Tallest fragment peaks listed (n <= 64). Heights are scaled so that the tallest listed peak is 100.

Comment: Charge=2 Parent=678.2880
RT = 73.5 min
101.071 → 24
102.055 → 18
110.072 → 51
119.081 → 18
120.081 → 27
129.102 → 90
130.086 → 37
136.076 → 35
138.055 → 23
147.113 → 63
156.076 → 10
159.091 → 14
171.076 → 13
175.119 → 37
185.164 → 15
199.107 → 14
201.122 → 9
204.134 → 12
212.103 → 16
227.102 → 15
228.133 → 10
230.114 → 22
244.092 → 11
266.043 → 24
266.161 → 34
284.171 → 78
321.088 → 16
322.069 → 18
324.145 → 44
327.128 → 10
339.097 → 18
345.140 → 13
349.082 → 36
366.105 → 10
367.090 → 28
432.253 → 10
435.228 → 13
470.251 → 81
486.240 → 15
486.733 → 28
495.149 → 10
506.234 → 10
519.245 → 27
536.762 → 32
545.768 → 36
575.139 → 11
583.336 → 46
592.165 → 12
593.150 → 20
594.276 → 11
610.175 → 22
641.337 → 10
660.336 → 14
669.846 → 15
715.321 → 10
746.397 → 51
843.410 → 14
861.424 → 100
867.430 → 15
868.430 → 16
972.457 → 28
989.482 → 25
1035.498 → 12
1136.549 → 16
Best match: C(triox)NTQDYIWHK (prob. 0.85) or anything else (prob. 0.15)
PTMs: trioxidation on C1 | Formula: C58H82N16O20S | Calculated monoisotopic mass: 1354.5612 Da | Precursor error: +0.2 ppm | Matched intensity: 73% | Backbone bonds with an ion: 8 of 9 | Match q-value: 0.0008 | Source protein: Chondroitin sulfate proteoglycan 5 (Cspg5, Q71M36) | Location: 399-408 | Stretches of unproven order: C1-N2
Matched peaks: y1+ (147.113); y2+ (284.171); y3+ (470.251); y4+ (583.336); y5+ (746.397); y6+ (861.424); y7+ (989.482); y8++ (545.768); b2+ (266.043); b3+ (367.090); b4+ (495.149); b5+ (610.175); y1-H2O+ (129.102); y1-NH3+ (130.086); y2-H2O+ (266.161); y6-H2O+ (843.410); y7-NH3+ (972.457); y7-H2O++ (486.240); y7-NH3++ (486.733); y8-H2O++ (536.762); y9-NH3++ (594.276); b3-H2O+ (349.082); b5-H2O+ (592.165); b5-NH3+ (593.150); a3+ (339.097); int TQ-H2O (212.103); int TQ (230.114); int QD (244.092); int WH (324.145); int TQD-H2O (327.128); int TQD (345.140); imm. Q (101.071); imm. H (110.072); imm. Y (136.076); imm. W (159.091)

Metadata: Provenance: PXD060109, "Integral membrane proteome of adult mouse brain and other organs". The sample under study is from Mus musculus. Membrane preparations extracted with 100 mM Na2CO3 pH 11, pellets solubilized in ComplexioLyte91, short SDS-PAGE, in-gel tryptic digestion; nanoLC C18 reversed-phase, LTQ Orbitrap XL (also Q Exactive HF-X), label-free quantification. Sample details: genotype: wild type; material: forebrain; extract: integral membrane fraction (carbonate-extracted); time: adult. The proteins underwent trypsin digestion.